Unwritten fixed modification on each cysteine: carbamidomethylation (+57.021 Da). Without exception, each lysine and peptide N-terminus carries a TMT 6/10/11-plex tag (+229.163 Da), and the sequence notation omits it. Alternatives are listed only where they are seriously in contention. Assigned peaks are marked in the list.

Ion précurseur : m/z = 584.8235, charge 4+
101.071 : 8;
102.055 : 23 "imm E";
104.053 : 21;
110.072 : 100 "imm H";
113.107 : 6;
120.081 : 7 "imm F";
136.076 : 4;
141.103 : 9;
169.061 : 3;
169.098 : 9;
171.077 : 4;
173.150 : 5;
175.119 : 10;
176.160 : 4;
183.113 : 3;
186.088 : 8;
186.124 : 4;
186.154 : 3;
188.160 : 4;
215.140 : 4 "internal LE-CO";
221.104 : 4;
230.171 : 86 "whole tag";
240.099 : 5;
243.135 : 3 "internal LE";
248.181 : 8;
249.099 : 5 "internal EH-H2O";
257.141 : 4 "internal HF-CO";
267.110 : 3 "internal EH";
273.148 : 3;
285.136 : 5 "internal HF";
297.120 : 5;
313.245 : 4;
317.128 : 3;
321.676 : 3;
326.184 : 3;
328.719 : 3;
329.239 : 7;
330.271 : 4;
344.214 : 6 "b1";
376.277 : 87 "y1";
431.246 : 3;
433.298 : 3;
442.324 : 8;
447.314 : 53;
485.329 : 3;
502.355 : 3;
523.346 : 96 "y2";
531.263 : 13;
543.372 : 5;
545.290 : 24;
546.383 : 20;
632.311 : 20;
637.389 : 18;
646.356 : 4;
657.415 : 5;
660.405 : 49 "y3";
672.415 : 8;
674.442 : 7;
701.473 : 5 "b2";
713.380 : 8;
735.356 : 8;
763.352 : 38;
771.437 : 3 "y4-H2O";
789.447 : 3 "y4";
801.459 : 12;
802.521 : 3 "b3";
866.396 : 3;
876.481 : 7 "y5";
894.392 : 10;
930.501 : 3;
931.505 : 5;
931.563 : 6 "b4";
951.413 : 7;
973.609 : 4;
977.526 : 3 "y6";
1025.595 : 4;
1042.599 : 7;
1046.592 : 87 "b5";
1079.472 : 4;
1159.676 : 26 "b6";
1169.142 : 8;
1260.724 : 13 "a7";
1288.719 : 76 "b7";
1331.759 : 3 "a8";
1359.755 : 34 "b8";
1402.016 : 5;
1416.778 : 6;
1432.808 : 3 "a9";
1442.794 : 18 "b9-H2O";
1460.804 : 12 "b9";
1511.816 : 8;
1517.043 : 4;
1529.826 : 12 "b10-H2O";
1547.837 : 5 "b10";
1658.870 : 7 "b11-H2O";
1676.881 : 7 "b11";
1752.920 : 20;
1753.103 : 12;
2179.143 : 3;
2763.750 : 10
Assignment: NKTEDLEATSEHFK
How sure: confident, 99%
Formula: C94[13C]12H169N22[15N]3O33 | Calculated mass: 2335.2628 Da | Matched intensity: 60% | Cleavages seen: 13 of 13 | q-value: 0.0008 | Taxon: Homo sapiens | Neutral mass: 2335.265 Da

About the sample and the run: Sample: Homo sapiens. Conditions of this sample: strain: iPSC line with NKX2-1 GFP and SFTPC tdTomato reporters; material: iPSC-derived alveolar epithelial type 2 cells; genotype: doxycycline-inducible KRAS G12D in AAVS1; extract: whole proteome; tmt mix: doxycycline vs vehicle. The proteins were cleaved with trypsin. Which instrument? Q Exactive HF-X. Peaks come from MaxQuant's processed lists, in which most multiply charged fragments are given as 1+.